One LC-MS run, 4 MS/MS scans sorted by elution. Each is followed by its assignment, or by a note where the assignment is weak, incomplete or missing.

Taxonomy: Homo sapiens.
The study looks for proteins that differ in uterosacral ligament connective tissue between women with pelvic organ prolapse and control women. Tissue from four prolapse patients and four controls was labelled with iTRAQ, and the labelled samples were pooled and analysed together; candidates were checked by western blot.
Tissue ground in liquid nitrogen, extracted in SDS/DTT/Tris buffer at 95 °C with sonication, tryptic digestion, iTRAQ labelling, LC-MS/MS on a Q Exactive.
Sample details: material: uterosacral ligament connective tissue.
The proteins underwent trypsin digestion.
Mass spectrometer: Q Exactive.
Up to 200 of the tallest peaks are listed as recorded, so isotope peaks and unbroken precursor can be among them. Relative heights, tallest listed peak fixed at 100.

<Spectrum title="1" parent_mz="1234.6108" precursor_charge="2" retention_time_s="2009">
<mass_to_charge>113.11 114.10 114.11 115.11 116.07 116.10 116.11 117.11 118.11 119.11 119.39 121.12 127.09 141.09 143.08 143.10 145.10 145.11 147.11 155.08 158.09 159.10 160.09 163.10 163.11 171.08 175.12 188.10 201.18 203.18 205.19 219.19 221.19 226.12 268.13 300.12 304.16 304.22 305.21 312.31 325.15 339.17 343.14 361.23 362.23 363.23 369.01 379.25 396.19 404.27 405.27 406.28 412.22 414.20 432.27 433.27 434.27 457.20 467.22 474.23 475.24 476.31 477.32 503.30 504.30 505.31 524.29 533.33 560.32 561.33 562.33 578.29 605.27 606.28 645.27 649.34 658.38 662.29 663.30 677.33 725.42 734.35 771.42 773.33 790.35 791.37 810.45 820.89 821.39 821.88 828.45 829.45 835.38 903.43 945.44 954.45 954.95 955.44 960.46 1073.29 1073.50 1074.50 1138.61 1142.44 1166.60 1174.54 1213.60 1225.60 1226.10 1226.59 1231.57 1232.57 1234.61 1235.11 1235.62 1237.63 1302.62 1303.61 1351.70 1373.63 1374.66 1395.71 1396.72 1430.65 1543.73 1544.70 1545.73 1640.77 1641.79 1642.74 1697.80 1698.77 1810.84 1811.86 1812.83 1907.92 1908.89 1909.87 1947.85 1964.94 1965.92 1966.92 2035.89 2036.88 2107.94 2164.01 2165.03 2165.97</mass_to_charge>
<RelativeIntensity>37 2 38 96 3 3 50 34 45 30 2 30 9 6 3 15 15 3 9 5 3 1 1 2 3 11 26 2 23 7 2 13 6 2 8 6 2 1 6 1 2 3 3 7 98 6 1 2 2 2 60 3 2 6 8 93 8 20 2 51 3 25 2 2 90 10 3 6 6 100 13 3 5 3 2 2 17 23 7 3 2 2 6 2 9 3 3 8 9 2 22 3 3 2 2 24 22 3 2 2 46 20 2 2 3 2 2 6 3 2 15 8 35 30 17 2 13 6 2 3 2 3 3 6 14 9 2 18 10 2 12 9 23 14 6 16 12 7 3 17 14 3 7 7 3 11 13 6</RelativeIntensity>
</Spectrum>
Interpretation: (itraq8)-GAAGPP(ox)GPP(ox)GAAGTP(ox)GLQGMP(ox)GER
Est. probability: 0.75
Alternatives: other [0.25]
Ions assigned:
113.11	reporter
114.10	reporter
114.11	reporter
115.11	reporter
116.10	reporter
116.11	reporter
117.11	reporter
118.11	reporter
119.11	reporter
121.12	reporter
127.09	internal-GP-CO
143.08	internal-AA
155.08	internal-GP
158.09	y1-NH3
171.08	internal-P(ox)G
175.12	y1
226.12	internal-AGP
268.13	internal-GPP(ox)
300.12	internal-P(ox)GE
304.16	y2
325.15	internal-GPP(ox)G
339.17	internal-AGPP(ox)
362.23	b1
363.23	b1 isotope
405.27	a2
406.28	a2 isotope
412.22	internal-P(ox)GLQ
433.27	b2
434.27	b2 isotope
457.20	y4-NH3
467.22	internal-PP(ox)GAAG
474.23	y4
475.24	y4 isotope
476.31	a3
477.32	a3 isotope
504.30	b3
505.31	b3 isotope
533.33	a4
561.33	b4
562.33	b4 isotope
605.27	y5
645.27	y6-NH3
658.38	b5
662.29	y6
663.30	y6 isotope
771.42	b6
773.33	y7-NH3
790.35	y7
810.45	b7-H2O
820.89	y17^2+
821.39	y17^2+ isotope
821.88	y17^2+ 2nd isotope
828.45	b7
829.45	b7 isotope
903.43	y8
945.44	y20-H2O^2+
954.45	y20^2+
954.95	y20^2+ isotope
955.44	y20^2+ 2nd isotope
960.46	y9
1073.50	y10
1074.50	y10 isotope
1138.61	a11
1166.60	b11
1174.54	y11
1225.60	precursor-H2O^2+
1226.10	precursor-H2O^2+ isotope
1226.59	precursor-H2O^2+ 2nd isotope
1231.57	y12
1232.57	y12 isotope
1234.61	precursor^2+
1235.11	precursor^2+ isotope
1235.62	precursor^2+ 2nd isotope
1237.63	b12
1302.62	y13
1303.61	y13 isotope
1373.63	y14
1395.71	b14
1396.72	b14 isotope
1430.65	y15
1543.73	y16
1640.77	y17
1697.80	y18
1810.84	y19
1811.86	y19 isotope
1907.92	y20
1947.85	y21-NH3
1964.94	y21

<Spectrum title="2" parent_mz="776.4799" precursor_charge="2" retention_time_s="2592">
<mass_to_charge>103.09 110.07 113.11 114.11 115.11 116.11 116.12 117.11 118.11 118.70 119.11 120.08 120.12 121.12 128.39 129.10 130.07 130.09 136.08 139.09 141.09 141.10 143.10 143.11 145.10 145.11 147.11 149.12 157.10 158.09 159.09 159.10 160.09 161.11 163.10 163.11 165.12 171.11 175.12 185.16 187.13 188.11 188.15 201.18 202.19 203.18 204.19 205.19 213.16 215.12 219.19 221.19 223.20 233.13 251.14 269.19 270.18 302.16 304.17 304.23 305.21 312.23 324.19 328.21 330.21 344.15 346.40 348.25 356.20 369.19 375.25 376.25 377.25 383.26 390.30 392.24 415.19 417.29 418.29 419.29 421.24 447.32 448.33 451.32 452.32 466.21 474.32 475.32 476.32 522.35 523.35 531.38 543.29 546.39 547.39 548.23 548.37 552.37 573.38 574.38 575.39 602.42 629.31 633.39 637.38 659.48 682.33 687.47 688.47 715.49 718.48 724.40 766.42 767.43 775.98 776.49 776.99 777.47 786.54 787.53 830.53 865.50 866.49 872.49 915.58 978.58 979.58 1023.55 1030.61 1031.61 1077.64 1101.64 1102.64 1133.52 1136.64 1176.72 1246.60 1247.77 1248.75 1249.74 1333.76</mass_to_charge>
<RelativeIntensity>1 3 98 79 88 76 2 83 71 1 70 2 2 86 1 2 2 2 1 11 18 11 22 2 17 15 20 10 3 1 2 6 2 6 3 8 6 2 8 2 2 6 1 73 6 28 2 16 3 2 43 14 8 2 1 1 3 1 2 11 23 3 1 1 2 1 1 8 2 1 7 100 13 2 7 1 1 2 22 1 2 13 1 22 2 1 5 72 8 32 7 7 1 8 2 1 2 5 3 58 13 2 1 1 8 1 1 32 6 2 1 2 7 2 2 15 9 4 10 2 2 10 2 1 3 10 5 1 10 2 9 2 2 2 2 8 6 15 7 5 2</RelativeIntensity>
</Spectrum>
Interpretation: (itraq8)-AVVIVEDAK(itraq8)
Est. probability: 0.99
Mods: an iTRAQ 8-plex tag on the N-terminus and an iTRAQ 8-plex tag on K9
Chemical formula: C56[13C]14H122N16[15N]2O20
Mass error: -2.6 ppm
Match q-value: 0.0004
Taxon: Homo sapiens
Ions assigned:
113.11	reporter
114.11	reporter
115.11	reporter
116.11	reporter
116.12	reporter
117.11	reporter
118.11	reporter
119.11	reporter
120.12	reporter
121.12	reporter
185.16	internal-VI-CO
213.16	internal-VI
305.21	cleaved tag
312.23	internal-VVI
344.15	internal-VED
348.25	a1
376.25	b1
377.25	b1 isotope
447.32	a2
448.33	a2 isotope
451.32	y1
452.32	y1 isotope
475.32	b2
476.32	b2 isotope
522.35	y2
523.35	y2 isotope
546.39	a3
547.39	a3 isotope
574.38	b3
575.39	b3 isotope
637.38	y3
659.48	a4
687.47	b4
688.47	b4 isotope
766.42	y4
786.54	b5
787.53	b5 isotope
865.50	y5
866.49	y5 isotope
915.58	b6
978.58	y6
979.58	y6 isotope
1030.61	b7
1031.61	b7 isotope
1077.64	y7
1101.64	b8
1102.64	b8 isotope
1176.72	y8

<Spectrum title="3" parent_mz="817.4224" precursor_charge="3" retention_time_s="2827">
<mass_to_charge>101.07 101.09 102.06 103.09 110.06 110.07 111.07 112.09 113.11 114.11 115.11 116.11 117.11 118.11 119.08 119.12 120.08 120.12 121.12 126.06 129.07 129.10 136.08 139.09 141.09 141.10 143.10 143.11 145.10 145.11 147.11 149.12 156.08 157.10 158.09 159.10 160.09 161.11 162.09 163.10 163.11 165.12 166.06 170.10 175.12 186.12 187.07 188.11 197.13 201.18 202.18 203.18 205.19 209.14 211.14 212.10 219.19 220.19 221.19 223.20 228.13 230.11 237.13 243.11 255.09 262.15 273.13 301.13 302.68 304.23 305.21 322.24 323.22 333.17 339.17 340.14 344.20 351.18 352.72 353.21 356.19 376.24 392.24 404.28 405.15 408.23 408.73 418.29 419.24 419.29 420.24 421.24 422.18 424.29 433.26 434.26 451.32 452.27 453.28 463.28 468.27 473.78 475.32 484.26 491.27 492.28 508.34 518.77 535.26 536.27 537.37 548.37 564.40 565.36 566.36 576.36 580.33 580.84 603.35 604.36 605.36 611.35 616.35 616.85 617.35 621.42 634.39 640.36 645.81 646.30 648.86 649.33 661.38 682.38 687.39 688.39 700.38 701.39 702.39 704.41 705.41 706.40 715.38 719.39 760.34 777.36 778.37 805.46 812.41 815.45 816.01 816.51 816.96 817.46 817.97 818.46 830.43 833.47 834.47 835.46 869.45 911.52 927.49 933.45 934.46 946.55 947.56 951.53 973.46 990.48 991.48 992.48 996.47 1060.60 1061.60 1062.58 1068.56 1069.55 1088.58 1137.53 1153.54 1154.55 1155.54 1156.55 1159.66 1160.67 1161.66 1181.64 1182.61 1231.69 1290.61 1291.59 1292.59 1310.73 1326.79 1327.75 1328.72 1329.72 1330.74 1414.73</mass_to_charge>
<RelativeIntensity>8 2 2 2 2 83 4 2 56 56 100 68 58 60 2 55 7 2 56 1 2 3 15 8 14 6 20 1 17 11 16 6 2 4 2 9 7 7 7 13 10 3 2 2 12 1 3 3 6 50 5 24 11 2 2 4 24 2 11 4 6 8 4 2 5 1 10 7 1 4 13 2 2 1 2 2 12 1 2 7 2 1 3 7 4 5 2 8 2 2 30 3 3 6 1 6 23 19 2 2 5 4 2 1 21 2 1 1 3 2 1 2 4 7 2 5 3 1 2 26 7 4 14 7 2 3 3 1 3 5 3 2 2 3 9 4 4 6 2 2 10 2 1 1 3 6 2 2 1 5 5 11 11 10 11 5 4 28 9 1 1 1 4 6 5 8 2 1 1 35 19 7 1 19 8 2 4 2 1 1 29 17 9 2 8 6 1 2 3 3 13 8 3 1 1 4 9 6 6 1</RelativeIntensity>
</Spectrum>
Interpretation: (itraq8)-DALTQINVHYGGVQNLC(cam)SR as its M+1 isotope
Est. probability: 0.99
Mods: an iTRAQ 8-plex tag on the N-terminus and carbamidomethylation on C17
Chemical formula: C97[13C]7H169N32[15N]O33S
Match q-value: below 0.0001
Taxon: Homo sapiens
Ions assigned:
101.07	imm(Q)
110.07	imm(H)
111.07	imm(H) isotope
112.09	imm(R-NH3)
113.11	reporter
114.11	reporter
115.11	reporter
116.11	reporter
117.11	reporter
118.11	reporter
119.12	reporter
120.12	reporter
121.12	reporter
136.08	imm(Y)
158.09	y1-NH3
175.12	y1
262.15	y2
351.18	internal-NVH
356.19	internal-QIN
392.24	a1
405.15	y3-NH3
420.24	b1
421.24	b1 isotope
422.18	y3
463.28	a2
491.27	b2
492.28	b2 isotope
535.26	y4
536.27	y4 isotope
576.36	a3
604.36	b3
605.36	b3 isotope
640.36	b9-NH3^2+
645.81	y11^2+
646.30	y11^2+ isotope
648.86	b9^2+
687.39	b4-H2O
688.39	b4-H2O isotope
705.41	b4
760.34	y6-NH3
777.36	y6
815.45	b5-H2O
833.47	b5
834.47	b5 isotope
933.45	y8
934.46	y8 isotope
946.55	b6
973.46	y9-NH3
990.48	y9
991.48	y9 isotope
992.48	y9 2nd isotope
1060.60	b7
1061.60	b7 isotope
1153.54	y10
1154.55	y10 isotope
1159.66	b8
1160.67	b8 isotope
1161.66	b8 2nd isotope
1290.61	y11

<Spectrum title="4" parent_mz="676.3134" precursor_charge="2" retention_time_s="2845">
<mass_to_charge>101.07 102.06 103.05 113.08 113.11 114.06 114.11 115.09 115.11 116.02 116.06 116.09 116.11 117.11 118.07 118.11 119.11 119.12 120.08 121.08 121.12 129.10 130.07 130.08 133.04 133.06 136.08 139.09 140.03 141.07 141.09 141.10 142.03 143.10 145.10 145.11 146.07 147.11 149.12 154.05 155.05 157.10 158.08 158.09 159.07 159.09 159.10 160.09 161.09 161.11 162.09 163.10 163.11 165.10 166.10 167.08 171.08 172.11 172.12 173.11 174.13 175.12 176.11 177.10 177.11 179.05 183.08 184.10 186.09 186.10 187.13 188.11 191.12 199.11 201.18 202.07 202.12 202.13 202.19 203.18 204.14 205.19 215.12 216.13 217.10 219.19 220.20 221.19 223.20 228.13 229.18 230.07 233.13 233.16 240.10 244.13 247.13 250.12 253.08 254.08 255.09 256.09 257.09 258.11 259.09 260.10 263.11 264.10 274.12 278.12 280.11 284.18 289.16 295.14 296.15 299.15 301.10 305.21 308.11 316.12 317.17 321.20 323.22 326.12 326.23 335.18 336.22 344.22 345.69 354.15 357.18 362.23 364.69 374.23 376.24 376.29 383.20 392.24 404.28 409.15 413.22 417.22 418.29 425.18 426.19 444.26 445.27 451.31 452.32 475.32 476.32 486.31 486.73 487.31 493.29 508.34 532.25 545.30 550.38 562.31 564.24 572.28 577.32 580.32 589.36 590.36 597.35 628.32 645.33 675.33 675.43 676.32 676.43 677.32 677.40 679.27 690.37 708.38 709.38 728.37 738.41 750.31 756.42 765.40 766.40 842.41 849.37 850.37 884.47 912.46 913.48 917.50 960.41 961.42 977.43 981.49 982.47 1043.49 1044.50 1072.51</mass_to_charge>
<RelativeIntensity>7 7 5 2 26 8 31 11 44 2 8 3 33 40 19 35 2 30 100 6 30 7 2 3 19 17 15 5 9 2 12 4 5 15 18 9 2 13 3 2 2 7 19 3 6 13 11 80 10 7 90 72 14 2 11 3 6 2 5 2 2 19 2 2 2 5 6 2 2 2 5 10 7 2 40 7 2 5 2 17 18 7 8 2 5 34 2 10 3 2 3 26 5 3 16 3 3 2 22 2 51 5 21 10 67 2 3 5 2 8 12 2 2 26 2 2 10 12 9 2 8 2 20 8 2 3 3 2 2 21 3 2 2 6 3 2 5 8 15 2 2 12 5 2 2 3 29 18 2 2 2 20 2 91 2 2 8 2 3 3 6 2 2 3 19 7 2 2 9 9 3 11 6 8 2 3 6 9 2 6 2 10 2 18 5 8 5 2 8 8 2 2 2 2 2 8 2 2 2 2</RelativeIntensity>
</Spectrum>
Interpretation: (itraq8)-STSQGFC(cam)FN
Est. probability: 0.75
Alternatives: other [0.25]
Ions assigned:
101.07	imm(Q)
113.11	reporter
114.11	reporter
115.11	reporter
116.11	reporter
117.11	reporter
118.11	reporter
119.11	reporter
119.12	reporter
121.12	reporter
133.04	imm(C(cam))
133.06	y1
263.11	y2-NH3
305.21	cleaved tag
392.24	b1
493.29	b2
562.31	b3-H2O
580.32	b3
690.37	b4-H2O
708.38	b4
709.38	b4 isotope
765.40	b5
766.40	b5 isotope
884.47	a6
912.46	b6
1044.50	a7
1072.51	b7